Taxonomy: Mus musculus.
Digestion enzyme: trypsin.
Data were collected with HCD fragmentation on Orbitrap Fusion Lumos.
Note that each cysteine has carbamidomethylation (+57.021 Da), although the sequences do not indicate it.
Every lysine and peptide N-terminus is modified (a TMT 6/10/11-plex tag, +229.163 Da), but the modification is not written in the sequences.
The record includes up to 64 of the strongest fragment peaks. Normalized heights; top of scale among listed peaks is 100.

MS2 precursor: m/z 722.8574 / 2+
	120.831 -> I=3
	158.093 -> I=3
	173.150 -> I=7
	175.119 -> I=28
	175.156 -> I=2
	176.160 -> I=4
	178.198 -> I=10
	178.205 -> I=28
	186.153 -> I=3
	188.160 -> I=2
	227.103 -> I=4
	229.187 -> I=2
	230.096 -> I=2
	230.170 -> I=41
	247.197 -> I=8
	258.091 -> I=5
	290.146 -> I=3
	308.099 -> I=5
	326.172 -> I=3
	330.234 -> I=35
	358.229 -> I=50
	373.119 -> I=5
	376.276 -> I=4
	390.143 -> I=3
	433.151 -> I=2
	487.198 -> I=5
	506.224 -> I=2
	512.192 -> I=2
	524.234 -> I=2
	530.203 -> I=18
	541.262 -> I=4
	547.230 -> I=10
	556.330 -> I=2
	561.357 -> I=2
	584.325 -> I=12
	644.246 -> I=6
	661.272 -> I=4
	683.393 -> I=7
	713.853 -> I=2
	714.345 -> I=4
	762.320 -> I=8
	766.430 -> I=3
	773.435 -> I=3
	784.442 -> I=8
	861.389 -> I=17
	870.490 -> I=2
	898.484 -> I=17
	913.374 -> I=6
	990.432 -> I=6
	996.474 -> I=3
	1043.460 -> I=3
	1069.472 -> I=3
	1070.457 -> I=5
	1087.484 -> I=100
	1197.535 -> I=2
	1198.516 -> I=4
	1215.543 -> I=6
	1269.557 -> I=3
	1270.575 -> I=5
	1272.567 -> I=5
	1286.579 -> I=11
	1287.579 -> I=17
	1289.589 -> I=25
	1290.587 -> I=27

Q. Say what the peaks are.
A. [(175.119, "y1 +R"), (290.146, "y2 +D"), (547.230, "y4 +PC"), (661.272, "y5 +N"), (762.320, "y6 +T"), (861.389, "y7 +V"), (990.432, "y8 +E"), (1087.484, "y9 +P"), (358.229, "b1 +Q"), (584.325, "b3 +PE"), (683.393, "b4 +V"), (784.442, "b5 +T"), (898.484, "b6 +N"), (158.093, "y1-NH3"), (433.151, "y3-NH3"), (530.203, "y4-NH3"), (644.246, "y5-NH3"), (1069.472, "y9-H2O"), (1070.457, "y9-NH3"), (766.430, "b5-H2O"), (330.234, "a1"), (556.330, "a3"), (870.490, "a6"), (713.853, "p-H2O^2+"), (714.345, "p-NH3^2+"), (227.103, "PE internal"), (230.096, "PC-CO internal"), (258.091, "PC internal"), (326.172, "PEV internal"), (373.119, "PCD internal"), (541.262, "PEVTN internal"), (230.170, "whole tag")]

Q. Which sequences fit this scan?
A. QPEVTNPCDR, confident, 99%

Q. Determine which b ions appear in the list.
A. b1, b3, b4, b5 and b6.

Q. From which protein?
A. Prolow-density lipoprotein receptor-related protein 1 (Lrp1, Q91ZX7), residues 4145 to 4154.

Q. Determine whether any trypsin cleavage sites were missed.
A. Missed cleavages: none.

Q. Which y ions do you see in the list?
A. y1, y2, y4, y5, y6, y7, y8 and y9.